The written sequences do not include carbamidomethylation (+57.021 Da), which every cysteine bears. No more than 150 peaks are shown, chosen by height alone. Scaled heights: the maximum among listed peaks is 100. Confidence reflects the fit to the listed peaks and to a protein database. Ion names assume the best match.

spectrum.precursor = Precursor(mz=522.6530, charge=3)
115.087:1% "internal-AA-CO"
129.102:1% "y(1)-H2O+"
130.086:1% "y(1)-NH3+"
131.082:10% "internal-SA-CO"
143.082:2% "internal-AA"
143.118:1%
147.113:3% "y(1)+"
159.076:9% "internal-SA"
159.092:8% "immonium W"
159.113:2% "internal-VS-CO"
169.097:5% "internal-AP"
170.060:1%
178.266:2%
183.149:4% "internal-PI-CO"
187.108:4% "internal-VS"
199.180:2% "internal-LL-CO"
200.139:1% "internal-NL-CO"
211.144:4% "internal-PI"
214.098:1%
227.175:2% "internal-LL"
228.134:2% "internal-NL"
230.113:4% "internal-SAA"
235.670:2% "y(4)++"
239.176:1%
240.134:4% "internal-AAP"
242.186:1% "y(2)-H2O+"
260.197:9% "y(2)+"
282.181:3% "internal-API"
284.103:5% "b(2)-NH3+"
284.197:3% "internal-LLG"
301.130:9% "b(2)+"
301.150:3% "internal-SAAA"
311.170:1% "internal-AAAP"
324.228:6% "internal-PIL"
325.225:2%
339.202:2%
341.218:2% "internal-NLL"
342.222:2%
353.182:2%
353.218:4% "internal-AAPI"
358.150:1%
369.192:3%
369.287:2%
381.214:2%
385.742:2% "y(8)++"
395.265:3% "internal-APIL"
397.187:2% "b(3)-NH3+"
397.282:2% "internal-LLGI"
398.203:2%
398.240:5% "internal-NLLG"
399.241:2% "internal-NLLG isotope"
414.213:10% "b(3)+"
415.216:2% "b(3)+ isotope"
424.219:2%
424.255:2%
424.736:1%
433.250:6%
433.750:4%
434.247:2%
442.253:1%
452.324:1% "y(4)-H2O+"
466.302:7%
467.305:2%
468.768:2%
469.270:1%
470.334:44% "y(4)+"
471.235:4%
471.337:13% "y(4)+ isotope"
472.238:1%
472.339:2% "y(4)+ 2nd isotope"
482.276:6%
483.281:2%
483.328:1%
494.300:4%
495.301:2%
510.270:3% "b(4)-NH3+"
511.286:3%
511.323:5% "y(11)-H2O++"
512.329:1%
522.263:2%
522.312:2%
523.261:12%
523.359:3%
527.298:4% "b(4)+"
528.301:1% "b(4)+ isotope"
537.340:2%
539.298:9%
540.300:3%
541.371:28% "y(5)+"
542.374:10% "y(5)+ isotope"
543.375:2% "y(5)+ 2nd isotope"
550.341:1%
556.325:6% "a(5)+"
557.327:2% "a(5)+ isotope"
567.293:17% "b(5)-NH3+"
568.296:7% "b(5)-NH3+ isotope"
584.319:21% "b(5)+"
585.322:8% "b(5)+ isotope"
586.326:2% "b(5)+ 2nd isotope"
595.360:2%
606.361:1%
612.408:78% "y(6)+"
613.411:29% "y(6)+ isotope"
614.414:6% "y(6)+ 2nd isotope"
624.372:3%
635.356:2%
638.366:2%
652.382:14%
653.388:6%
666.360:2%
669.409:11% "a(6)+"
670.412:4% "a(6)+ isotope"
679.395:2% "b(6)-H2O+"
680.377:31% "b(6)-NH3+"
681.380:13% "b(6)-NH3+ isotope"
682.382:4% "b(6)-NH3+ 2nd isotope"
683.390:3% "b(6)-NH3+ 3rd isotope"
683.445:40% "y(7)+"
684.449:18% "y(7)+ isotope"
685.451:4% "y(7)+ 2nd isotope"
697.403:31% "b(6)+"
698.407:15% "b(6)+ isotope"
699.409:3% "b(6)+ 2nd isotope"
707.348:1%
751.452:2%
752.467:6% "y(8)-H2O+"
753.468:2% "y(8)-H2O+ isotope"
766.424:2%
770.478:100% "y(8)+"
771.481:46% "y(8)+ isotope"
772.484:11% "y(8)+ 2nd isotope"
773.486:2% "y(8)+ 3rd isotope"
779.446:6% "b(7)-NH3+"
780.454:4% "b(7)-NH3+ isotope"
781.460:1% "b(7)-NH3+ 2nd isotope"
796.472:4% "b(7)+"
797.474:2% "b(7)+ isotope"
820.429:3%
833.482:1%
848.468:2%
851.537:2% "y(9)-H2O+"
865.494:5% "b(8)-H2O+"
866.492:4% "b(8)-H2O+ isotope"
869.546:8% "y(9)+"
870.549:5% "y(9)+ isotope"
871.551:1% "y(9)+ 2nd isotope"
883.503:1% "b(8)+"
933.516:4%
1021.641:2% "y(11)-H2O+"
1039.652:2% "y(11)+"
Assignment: WNLLGIVSAAAPILK
Estimated confidence: near certain, 99%
Molecular formula: C75H124N18O18
Error: +2.0 ppm
Cleavages seen: 12 of 14
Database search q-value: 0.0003
Protein: Glycerophosphocholine phosphodiesterase GDE1 (GDE1, Q02979)
Position in protein: 1152-1166
Residues whose order the peaks leave open: W1-N2, P12-I13

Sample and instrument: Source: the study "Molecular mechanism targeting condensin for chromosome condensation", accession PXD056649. Sample source (organism): Saccharomyces cerevisiae. Sample details: material: recombinant full-length Sgo1 with condensin holo-complex; treatment: BS3 crosslinking; extract: gel band, GluC then trypsin digest. Enzyme used for proteolysis: trypsin. Note that the instrument was Orbitrap Fusion Lumos.